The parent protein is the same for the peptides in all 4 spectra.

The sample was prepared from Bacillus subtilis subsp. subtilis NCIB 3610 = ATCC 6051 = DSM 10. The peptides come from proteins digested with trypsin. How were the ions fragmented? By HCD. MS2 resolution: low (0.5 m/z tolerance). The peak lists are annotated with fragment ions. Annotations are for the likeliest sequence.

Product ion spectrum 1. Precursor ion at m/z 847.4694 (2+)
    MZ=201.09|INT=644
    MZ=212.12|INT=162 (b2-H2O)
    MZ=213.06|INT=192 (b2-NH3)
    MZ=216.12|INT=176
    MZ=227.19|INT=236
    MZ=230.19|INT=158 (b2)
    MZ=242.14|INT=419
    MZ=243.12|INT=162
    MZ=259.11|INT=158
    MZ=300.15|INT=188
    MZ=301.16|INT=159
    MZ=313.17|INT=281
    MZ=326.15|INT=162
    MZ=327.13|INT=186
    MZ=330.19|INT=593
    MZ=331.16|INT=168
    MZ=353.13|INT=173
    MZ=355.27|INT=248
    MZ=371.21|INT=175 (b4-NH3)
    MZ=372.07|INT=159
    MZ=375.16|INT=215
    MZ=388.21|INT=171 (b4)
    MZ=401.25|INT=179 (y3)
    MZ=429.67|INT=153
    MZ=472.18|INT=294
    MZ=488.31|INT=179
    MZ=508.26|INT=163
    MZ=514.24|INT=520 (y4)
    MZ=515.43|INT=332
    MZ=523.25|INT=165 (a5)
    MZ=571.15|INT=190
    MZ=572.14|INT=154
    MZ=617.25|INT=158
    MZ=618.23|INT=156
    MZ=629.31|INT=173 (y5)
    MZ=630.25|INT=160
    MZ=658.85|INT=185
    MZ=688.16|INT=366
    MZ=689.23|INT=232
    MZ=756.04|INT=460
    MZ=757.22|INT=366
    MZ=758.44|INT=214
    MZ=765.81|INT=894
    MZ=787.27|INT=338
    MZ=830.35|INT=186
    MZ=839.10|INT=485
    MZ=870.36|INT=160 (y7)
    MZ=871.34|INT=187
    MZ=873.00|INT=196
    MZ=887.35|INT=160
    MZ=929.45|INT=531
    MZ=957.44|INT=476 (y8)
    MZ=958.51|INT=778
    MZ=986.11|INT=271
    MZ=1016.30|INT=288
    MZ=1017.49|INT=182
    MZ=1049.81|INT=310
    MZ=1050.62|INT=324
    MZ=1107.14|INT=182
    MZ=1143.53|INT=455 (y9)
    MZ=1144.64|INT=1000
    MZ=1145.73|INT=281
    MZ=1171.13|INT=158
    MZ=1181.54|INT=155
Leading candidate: KTASYWSLQDILLR
Confidence in the match: 99%
Alternatives: none

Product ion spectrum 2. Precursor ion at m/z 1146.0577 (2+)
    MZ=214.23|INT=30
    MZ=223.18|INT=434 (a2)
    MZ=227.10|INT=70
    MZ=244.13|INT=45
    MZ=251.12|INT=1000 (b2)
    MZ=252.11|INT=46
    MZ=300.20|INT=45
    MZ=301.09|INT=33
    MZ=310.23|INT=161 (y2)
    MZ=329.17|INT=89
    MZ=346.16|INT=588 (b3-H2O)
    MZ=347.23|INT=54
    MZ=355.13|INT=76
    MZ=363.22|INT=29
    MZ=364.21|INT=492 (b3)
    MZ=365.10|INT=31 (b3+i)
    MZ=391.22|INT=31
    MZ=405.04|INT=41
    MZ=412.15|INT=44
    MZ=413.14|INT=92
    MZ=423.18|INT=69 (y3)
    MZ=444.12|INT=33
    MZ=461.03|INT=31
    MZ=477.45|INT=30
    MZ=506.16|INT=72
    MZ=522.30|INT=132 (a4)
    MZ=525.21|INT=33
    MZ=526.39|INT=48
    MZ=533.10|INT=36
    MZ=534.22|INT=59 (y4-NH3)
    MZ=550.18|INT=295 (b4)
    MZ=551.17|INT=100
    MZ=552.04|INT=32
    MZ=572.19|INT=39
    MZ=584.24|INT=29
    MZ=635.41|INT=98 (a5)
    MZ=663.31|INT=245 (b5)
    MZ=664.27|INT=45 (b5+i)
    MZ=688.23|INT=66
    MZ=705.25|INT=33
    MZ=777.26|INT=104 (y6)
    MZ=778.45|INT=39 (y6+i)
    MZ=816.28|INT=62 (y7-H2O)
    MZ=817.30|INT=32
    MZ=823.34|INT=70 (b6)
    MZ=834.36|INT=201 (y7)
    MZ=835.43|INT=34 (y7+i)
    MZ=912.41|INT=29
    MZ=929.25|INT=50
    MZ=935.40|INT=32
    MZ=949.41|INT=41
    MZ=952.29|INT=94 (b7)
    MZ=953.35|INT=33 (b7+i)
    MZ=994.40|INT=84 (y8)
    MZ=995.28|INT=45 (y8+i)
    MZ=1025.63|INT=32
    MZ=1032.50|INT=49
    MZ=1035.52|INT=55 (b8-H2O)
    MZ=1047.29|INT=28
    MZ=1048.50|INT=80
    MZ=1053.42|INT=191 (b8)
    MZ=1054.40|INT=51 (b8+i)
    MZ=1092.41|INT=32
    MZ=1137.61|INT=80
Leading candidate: HLLWIC[+57.0215]ETPFC[+57.0215]GPEQLYK
Confidence in the match: 99%
Alternatives: none

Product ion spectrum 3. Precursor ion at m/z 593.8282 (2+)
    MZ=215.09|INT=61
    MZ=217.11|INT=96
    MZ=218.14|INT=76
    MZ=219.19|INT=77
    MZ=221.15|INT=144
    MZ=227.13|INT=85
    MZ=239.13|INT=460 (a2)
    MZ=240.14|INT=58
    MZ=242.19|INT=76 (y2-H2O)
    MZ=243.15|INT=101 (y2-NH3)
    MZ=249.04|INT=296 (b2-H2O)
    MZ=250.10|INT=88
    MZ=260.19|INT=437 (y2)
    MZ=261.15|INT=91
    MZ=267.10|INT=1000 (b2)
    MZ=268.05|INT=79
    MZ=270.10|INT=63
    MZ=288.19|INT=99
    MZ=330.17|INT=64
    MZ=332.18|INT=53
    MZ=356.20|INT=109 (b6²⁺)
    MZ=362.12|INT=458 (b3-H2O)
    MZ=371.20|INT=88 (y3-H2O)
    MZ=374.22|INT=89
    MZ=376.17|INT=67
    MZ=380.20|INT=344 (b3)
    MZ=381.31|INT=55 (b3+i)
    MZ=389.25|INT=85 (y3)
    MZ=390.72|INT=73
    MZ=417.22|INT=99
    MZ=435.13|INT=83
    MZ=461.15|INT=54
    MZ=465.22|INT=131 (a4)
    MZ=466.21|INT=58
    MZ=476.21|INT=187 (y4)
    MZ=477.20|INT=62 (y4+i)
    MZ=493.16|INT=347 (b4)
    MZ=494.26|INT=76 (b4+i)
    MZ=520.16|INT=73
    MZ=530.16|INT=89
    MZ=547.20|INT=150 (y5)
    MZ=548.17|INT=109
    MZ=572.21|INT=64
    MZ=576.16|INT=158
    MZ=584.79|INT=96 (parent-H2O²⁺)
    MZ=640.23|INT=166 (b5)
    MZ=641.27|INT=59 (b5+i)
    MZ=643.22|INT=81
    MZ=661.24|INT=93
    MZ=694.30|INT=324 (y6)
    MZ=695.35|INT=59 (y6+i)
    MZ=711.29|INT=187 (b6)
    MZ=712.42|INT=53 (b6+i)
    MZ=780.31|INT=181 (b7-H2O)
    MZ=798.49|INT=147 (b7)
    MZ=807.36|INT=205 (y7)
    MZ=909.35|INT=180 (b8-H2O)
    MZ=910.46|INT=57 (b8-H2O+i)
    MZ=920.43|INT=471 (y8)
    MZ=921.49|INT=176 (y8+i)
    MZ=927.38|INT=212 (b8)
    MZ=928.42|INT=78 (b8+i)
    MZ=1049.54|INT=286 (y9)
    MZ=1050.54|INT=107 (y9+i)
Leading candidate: HELIFASEIK
Confidence in the match: 99%
Alternatives: none

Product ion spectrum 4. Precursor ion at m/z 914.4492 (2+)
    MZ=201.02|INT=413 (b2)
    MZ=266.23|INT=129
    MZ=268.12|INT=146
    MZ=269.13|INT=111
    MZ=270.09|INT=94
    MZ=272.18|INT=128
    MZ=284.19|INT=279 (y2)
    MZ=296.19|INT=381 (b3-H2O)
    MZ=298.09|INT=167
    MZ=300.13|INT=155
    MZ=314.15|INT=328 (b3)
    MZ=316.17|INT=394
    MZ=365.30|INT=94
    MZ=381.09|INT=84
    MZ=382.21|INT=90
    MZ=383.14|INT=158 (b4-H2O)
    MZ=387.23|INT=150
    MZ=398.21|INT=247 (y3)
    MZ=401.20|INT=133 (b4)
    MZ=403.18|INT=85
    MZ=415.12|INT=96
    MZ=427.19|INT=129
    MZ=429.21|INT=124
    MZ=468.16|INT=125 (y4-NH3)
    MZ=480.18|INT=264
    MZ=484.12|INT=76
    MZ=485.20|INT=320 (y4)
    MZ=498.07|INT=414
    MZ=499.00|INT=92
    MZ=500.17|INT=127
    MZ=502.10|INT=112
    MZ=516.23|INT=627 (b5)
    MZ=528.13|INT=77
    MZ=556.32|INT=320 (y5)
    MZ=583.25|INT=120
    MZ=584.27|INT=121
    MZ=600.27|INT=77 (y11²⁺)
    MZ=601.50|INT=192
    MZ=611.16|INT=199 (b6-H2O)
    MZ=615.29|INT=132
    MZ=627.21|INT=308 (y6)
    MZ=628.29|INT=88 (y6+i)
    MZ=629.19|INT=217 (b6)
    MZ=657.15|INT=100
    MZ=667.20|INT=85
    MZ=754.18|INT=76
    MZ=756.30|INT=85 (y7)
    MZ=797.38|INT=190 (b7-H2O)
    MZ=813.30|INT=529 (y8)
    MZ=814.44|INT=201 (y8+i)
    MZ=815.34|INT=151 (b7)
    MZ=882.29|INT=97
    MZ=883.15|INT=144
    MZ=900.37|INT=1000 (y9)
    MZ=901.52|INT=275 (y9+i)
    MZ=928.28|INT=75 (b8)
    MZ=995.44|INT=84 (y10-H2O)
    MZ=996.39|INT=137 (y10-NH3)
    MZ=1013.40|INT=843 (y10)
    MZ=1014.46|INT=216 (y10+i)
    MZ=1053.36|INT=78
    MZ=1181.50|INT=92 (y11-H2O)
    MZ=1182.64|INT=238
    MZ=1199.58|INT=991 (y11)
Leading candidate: EALSDIWLSGEAASNHK
Confidence in the match: 99%
Alternatives: none

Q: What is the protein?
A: Asparagine synthetase [glutamine-hydrolyzing] 2 (asnH, P42113).

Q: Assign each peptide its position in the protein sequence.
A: HELIFASEIK (154-163), EALSDIWLSGEAASNHK (179-195), KTASYWSLQDILLR (223-236), HLLWICETPFCGPEQLYK (343-360).

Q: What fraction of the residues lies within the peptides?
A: The covered part amounts to 59 of 747 residues (8%).